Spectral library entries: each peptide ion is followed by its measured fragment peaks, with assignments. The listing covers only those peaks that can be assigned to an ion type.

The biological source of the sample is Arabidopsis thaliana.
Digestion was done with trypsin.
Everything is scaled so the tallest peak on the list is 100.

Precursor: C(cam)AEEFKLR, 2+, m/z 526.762
84.045	9	imm. E-H2O
84.081	49	imm. K-NH3
86.097	73	imm. L/I
102.055	20	imm. E
120.081	19	imm. F
133.043	48	a1
175.119	69	y1
204.080	100	a2
232.075	58	b2
288.202	19	y2
361.116	29	b3
416.298	19	y3
446.745	13	y7^2+
518.247	21	precursor-NH3^2+
563.364	40	y4
674.394	10	y5-H2O
692.406	38	y5
821.451	67	y6
892.495	16	y7
ID confidence: very high, 99%

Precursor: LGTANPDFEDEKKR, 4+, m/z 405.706
120.081	100	imm. F
171.113	21	b2
175.118	81	y1
244.165	20	a3
254.150	33	b3-H2O
271.673	32	y4-H2O^2+
303.214	19	y2
388.527	36	y9^3+
431.309	17	y3
440.216	26	b5-NH3
476.250	60	y7^2+
533.761	64	y8^2+
560.350	30	y4
573.280	25	y9-H2O^2+
582.289	62	y9^2+
675.378	47	y5
804.423	34	y6
ID confidence: very high, 99%

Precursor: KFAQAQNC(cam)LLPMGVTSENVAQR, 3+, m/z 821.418
175.118	10	y1
258.144	9	int. GVT
286.121	18	int. PMG
374.213	8	y3
385.189	12	int. PMGV
388.162	9	int. NC(cam)L
474.719	10	b8^2+
587.321	13	y5
644.816	34	y12^2+
716.368	9	y6
803.398	27	y7
904.444	53	y8
948.437	10	b8
1003.515	8	y9
1060.533	40	y10
1061.520	39	b9
1157.569	5	b10-NH3
1174.603	41	b10
1191.578	11	y11
1288.627	100	y12
ID confidence: very high, 99%

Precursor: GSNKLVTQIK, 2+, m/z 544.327
84.045	17	imm. Q-NH3
84.081	43	imm. K-NH3
86.097	74	imm. L/I
87.056	27	imm. N
101.071	21	imm. Q
129.102	100	y1-H2O
130.087	31	y1-NH3
145.060	7	b2
147.113	68	y1
260.197	19	y2
370.171	10	b4-NH3
472.297	9	y8^2+
482.271	12	b5-H2O
489.301	26	y4
500.280	20	b5
535.813	15	precursor-NH3^2+
588.369	38	y5
599.350	11	b6
701.458	44	y6
ID confidence: very high, 99%

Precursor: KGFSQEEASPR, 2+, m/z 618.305
102.055	24	imm. E
175.119	60	y1
186.123	26	b2
255.146	25	y2-NH3
359.203	23	y3
430.237	32	y4
559.276	24	y5
609.296	44	precursor-H2O^2+
609.793	45	precursor-NH3^2+
688.326	45	y6
903.415	68	y8
1050.492	26	y9
1107.494	100	y10
ID confidence: very high, 99%